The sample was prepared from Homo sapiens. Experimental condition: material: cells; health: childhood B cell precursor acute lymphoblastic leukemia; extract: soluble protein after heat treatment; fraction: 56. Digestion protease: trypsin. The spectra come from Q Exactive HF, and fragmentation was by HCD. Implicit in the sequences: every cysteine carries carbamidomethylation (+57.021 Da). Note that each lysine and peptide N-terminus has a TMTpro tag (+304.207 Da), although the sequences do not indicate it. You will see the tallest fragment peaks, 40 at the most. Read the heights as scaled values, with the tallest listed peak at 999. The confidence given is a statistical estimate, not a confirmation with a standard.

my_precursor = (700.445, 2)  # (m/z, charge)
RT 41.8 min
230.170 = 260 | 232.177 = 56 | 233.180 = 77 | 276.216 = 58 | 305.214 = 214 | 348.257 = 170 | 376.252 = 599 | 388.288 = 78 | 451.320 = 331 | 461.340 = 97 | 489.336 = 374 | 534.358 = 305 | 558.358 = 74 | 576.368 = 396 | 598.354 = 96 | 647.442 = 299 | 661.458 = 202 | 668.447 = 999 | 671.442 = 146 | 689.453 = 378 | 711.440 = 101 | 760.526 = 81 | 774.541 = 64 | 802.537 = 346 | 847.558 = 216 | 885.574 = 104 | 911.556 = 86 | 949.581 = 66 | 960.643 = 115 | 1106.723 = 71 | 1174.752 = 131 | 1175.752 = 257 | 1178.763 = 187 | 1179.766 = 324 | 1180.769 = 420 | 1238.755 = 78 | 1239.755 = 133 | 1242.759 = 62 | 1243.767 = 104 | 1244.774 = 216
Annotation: whole tag (305.214); a1 (348.257); b1 (376.252); y1 (451.320); a2 (461.340); b2 (489.336); y2-CH4SO (534.358); b3-H2O (558.358); b3 (576.368); y2 (598.354); y3-CH4SO (647.442); a4 (661.458); precursor-CH4SO^2 (668.447); b4-H2O (671.442); b4 (689.453); y3 (711.440); y4-CH4SO (760.526); a5 (774.541); b5 (802.537); y5-CH4SO (847.558); b6-CH4SO (885.574); y5 (911.556); b6 (949.581); y6-CH4SO (960.643)
Matches:
- AISILM(+15.99)K (confidence 98%)
Modifications: oxidation on M6 | Monoisotopic mass: 1398.8766 Da | Observed mass: 1398.875 Da | Termini: one end was not made by the enzyme | Residues whose order the peaks leave open: none